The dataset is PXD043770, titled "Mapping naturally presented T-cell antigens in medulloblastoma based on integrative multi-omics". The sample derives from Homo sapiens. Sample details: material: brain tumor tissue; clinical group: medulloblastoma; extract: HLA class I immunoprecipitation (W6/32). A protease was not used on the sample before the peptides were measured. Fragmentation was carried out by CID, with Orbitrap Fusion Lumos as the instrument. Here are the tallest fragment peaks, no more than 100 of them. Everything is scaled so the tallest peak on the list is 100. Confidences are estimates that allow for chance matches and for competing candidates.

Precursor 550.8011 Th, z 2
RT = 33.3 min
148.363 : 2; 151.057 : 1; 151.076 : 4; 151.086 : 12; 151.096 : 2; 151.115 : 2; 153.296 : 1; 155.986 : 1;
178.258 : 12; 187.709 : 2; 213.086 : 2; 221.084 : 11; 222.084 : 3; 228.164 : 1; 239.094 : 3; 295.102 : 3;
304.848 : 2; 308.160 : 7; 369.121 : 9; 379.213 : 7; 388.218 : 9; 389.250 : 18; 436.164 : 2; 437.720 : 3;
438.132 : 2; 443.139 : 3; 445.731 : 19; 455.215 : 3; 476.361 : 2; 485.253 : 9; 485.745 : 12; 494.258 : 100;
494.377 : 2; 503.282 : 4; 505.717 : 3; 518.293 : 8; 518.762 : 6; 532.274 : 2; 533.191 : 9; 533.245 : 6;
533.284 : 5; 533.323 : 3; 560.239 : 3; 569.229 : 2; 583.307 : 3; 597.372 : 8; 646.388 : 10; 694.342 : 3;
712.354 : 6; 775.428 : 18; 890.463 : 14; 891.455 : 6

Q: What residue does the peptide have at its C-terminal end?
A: Leucine or isoleucine, symbol L/I.

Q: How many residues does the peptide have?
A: The peptide is 9 residues long.

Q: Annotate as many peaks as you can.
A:
389.250,y3
518.293,y4
646.388,y5
775.428,y6
388.218,y6(2+)
890.463,y7
445.731,y7(2+)
494.258,y8(2+)
455.215,b4
583.307,b5
712.354,b6
485.253,b8(2+)
379.213,y6-18(2+)
485.745,y8-17(2+)
308.160,b3-18
694.342,b6-18
213.086,internal PD

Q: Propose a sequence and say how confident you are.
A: {"IPDEKETRL": "99%"}